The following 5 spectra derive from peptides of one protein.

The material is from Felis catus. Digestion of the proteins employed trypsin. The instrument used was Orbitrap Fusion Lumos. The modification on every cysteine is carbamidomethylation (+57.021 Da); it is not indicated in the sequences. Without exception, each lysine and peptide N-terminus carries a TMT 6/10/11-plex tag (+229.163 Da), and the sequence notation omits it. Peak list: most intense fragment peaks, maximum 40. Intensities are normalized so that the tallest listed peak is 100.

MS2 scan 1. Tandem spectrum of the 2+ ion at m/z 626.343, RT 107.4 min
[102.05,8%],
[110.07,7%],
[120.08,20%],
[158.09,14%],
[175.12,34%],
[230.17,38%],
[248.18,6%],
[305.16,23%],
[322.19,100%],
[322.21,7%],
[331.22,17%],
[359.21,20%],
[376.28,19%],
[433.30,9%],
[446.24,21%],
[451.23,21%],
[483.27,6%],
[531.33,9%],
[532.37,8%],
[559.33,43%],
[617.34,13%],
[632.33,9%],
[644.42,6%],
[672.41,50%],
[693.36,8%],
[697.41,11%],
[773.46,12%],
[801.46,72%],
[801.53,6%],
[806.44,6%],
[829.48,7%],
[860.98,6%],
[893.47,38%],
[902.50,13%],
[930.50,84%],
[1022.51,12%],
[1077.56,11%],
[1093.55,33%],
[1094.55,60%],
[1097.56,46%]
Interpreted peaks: y1 (175.12) | y2 (322.19) | y3 (451.23) | y5 (693.36) | y6 (806.44) | y7 (893.47) | b1 (359.21) | b2 (446.24) | b3 (559.33) | b4 (672.41) | b5 (801.46) | b6 (930.50) | b7 (1077.56) | y1-17 (158.09) | y2-17 (305.16) | a1 (331.22) | a3 (531.33) | a4 (644.42) | a5 (773.46) | a6 (902.50) | p-18^2+ (617.34) | imm. E (102.05) | imm. F (120.08) | intact tag (230.17)
Sequence: ESLLEEFR (almost certain)

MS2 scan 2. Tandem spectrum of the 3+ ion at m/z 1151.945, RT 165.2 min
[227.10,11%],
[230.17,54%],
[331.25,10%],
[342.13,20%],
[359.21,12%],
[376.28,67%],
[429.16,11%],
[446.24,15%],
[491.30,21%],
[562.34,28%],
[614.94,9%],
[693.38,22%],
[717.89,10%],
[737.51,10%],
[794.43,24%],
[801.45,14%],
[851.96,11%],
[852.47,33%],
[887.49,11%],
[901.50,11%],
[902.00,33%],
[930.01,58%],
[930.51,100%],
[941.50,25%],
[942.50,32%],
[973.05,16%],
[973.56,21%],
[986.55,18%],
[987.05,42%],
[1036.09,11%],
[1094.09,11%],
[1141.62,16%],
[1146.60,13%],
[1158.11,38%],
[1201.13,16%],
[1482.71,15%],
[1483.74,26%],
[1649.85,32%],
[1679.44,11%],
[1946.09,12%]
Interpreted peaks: y1 (376.28) | y2 (491.30) | y3 (562.34) | y4 (693.38) | y5 (794.43) | y6 (941.50) | y8 (1141.62) | b1 (359.21) | b2 (446.24) | b5 (801.45) | b6 (930.51) | b13^2+ (851.96) | b14^2+ (901.50) | b15^2+ (930.01) | b16^2+ (986.55) | int. PE (227.10) | int. PED (342.13) | int. PEDS (429.16) | intact tag (230.17) | b16^2+ 13C (987.05)
Sequence: ESLLEEFREVALGVGIPEDSIFTMADK (almost certain)

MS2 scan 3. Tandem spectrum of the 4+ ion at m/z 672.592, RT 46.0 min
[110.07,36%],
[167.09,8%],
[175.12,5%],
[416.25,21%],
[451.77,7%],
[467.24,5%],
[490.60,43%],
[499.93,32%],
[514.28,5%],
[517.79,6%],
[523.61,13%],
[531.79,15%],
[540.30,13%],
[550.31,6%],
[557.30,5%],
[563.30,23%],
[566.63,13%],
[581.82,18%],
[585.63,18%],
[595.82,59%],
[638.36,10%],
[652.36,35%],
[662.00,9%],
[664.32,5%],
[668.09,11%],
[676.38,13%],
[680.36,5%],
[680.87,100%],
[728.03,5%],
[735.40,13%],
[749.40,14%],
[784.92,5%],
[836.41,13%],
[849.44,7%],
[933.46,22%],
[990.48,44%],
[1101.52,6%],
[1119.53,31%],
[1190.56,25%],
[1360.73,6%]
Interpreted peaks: y1 (175.12) | y5 (563.30) | y6 (676.38) | y7 (836.41) | y8 (933.46) | y8^2+ (467.24) | y9 (990.48) | y10 (1119.53) | y11 (1190.56) | y12^2+ (664.32) | b3^2+ (416.25) | b4^2+ (451.77) | b5^2+ (531.79) | b6^2+ (595.82) | b7^2+ (652.36) | b8 (1360.73) | b8^2+ (680.87) | b9^2+ (749.40) | b9^3+ (499.93) | b10^2+ (784.92) | b10^3+ (523.61) | b11^2+ (849.44) | b11^3+ (566.63) | b12^3+ (585.63) | b16^3+ (728.03) | y10-18 (1101.52) | p-18^4+ (668.09) | imm. H (110.07)
Sequence: KEDACQLGHAEGPCLGMVTR (almost certain)

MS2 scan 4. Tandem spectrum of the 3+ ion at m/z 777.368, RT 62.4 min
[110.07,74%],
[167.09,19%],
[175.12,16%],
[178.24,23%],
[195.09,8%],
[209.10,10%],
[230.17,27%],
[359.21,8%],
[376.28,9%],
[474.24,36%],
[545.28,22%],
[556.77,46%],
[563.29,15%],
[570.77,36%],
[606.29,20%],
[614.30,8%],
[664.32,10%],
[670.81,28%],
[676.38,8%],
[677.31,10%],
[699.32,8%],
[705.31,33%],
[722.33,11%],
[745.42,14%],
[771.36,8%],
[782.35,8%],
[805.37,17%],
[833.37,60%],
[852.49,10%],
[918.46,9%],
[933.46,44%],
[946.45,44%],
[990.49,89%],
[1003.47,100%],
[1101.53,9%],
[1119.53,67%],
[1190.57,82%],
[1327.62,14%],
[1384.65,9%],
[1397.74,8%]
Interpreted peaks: y1 (175.12) | y5 (563.29) | y6 (676.38) | y8 (933.46) | y9 (990.49) | y10 (1119.53) | y11 (1190.57) | y12 (1327.62) | y12^2+ (664.32) | y13 (1384.65) | b1 (359.21) | b2 (474.24) | b3 (545.28) | b4 (705.31) | b5 (833.37) | b6 (946.45) | b7 (1003.47) | b8^2+ (570.77) | b9^2+ (606.29) | b10^2+ (670.81) | b11^2+ (699.32) | y10-18 (1101.53) | a4 (677.31) | a5 (805.37) | a6 (918.46) | p-18^3+ (771.36) | int. GH-28 (167.09) | int. GH (195.09) | int. HA (209.10) | imm. H (110.07) | intact tag (230.17)
Sequence: EDACQLGHAEGPCLGMVTR (almost certain)

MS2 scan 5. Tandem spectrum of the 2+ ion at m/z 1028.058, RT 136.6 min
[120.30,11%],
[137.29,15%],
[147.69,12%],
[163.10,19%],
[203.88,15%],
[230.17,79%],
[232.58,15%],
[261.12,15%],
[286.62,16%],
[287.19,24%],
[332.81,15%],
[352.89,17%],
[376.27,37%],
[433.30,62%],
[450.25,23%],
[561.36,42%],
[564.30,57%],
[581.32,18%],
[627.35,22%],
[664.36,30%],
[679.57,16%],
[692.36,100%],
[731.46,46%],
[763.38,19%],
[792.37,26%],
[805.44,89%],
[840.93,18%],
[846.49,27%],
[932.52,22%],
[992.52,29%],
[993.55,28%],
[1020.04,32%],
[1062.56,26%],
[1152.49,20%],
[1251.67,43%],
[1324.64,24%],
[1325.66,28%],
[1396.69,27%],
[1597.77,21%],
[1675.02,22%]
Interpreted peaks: y1 (376.27) | y2 (433.30) | y3 (561.36) | y5 (731.46) | y6 (846.49) | y7 (993.55) | b1 (287.19) | b2 (450.25) | b3 (564.30) | b4 (692.36) | b5 (805.44) | b7 (1062.56) | b9 (1324.64) | a4 (664.36) | intact tag (230.17)
Sequence: GYNQLWAFDAVQGK (almost certain)

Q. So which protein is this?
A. Protein AMBP (AMBP, E1CJT2).

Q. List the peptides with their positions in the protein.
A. ESLLEEFR (159-166), ESLLEEFREVALGVGIPEDSIFTMADK (159-185), KEDACQLGHAEGPCLGMVTR (227-246), EDACQLGHAEGPCLGMVTR (228-246), GYNQLWAFDAVQGK (298-311).

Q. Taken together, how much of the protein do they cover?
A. 61 of 352 residues (17%).